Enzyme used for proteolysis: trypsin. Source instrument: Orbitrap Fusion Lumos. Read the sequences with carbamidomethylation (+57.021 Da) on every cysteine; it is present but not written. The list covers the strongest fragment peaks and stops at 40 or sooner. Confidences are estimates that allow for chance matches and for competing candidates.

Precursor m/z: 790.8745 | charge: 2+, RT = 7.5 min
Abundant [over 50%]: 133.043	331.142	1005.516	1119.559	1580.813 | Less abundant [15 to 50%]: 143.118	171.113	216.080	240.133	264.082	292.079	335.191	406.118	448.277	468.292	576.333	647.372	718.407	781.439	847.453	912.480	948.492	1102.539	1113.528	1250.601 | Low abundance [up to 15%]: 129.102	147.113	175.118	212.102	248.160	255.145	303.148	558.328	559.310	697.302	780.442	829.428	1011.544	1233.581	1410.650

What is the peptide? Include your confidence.
AVCMNGTEAAQLSTK
How sure: 0.99

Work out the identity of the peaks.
{"129.102": "y1-H2O", "133.043": "imm. C(cam)", "143.118": "a2", "147.113": "y1", "171.113": "b2", "248.160": "y2", "264.082": "int. CM-CO", "292.079": "int. CM", "303.148": "a3", "331.142": "b3", "335.191": "y3", "406.118": "int. CMN", "448.277": "y4", "558.328": "y5-H2O", "559.310": "y5-NH3", "576.333": "y5", "647.372": "y6", "697.302": "y13-NH3++", "718.407": "y7", "829.428": "y8-H2O", "847.453": "y8", "948.492": "y9", "1005.516": "y10", "1102.539": "y11-NH3", "1119.559": "y11", "1233.581": "y12-NH3", "1250.601": "y12"}

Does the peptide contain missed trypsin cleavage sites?
No.

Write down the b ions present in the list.
b2 and b3.

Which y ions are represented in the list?
y1, y2, y3, y4, y5, y6, y7, y8, y9, y10, y11 and y12.

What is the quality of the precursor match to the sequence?
The m/z calculates to 790.8740, so the error is +0.6 ppm.